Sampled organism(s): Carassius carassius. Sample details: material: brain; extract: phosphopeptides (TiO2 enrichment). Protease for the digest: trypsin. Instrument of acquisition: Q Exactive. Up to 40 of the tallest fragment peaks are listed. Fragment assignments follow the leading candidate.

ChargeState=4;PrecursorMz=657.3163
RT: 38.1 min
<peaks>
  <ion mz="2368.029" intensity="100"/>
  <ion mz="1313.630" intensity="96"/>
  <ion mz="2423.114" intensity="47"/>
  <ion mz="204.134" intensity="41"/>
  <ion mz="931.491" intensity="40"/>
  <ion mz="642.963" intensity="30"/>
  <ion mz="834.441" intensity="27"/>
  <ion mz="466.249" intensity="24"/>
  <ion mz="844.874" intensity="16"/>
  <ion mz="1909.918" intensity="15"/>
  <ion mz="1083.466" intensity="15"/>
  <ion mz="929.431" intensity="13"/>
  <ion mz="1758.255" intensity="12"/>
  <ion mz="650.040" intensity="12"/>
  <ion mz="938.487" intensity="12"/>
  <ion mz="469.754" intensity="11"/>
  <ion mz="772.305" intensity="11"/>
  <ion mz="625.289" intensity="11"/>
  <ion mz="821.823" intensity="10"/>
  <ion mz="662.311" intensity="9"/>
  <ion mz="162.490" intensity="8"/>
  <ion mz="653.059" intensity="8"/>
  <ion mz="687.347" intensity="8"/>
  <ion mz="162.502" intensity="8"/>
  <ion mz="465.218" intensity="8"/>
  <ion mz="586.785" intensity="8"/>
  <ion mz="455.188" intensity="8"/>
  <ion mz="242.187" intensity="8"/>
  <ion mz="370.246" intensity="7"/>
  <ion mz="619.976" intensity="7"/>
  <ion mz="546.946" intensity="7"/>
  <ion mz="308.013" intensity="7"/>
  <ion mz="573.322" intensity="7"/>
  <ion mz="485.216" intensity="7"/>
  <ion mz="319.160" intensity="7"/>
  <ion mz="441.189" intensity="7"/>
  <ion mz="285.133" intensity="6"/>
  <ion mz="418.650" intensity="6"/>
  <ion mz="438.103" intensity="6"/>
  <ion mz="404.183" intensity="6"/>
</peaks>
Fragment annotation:
- y2 +GK, 204.134
- y3 +D, 319.160
- y9, 929.431
- y9^2+, 465.218
- y11^2+ +DK, 586.785
- y16^2+, 844.874
- b2 +LK, 242.187
- b3 +Q, 370.246
- b7, 938.487
- b7^2+, 469.754
- b21, 2423.114
- y21-NH3, 2368.029
- parent-NH3^4+, 653.059
- parent^2+, 1313.630
- int. FH, 285.133
- int. SEHT, 455.188
Best match: LKQFHFHWGASDDKGSEHTVDGK (90%)
Molecular formula: C117H168N34O36; Error: +0.0 ppm; Bond coverage: 7 of 22; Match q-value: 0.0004; Neutral mass: 2625.236 Da